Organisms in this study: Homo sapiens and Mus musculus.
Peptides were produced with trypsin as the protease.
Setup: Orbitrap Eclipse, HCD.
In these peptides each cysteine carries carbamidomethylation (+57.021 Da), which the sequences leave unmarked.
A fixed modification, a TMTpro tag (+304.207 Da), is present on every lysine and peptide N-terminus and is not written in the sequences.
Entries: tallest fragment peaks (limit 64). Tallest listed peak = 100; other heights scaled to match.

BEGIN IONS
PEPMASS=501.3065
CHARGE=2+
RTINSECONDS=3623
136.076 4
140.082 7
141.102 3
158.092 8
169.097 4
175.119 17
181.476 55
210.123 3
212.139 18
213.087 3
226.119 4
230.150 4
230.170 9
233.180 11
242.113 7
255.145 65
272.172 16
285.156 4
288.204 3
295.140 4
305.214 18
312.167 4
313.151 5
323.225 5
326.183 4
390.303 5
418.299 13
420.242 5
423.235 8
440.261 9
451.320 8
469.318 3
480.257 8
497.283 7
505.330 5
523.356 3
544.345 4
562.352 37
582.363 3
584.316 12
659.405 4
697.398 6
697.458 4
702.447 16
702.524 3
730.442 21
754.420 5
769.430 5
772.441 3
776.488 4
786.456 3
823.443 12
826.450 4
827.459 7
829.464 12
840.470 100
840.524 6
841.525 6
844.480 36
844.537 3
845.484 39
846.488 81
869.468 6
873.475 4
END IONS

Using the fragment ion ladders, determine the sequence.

In neutral form, the 2+ precursor at m/z 501.3065 has a mass of 1000.598 Da.

y-ion series, C-terminus onward, starting at 19.018 (water plus a proton):
y1 175.119: +156.101 = R
y2 272.172: +97.053 = P
y4 440.261: +168.089 = possibly A + P (order not shown)
y5 497.283: +57.022 = G
y6 584.316: +87.033 = S
How far from the last y ion to MH+? 417.29 = L/I with the terminal +304.21

Reading the b ions from the N-terminus, with a proton (1.007) as the start:
b1 418.299: +417.292 = L/I with the terminal +304.21
b2 505.330: +87.031 = S
b3 562.352: +57.022 = G
b4 659.405: +97.053 = P
b5 730.442: +71.037 = A
Remainder from the last b ion to MH+ minus water: 253.15 = possibly P + R (order not shown)

The match is LSGPAPR (calculated mass 1000.599 Da). Telling L from I takes more than these masses.

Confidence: near certain, 99%
Marked peaks: y(1) 175.119, y(2) 272.172, y(4) 440.261, y(5) 497.283, y(6) 584.316, b(1) 418.299, b(2) 505.330, b(3) 562.352, b(4) 659.405, b(5) 730.442, y(1)-NH3 158.092, y(2)-NH3 255.145, y(3)-NH3 326.183, y(4)-NH3 423.235, y(5)-NH3 480.257, b(3)-H2O 544.345, a(1) 390.303, a(5) 702.447, int(GPA) 226.119, int(SGP) 242.113, int(SGPA) 313.151, intact tag 305.214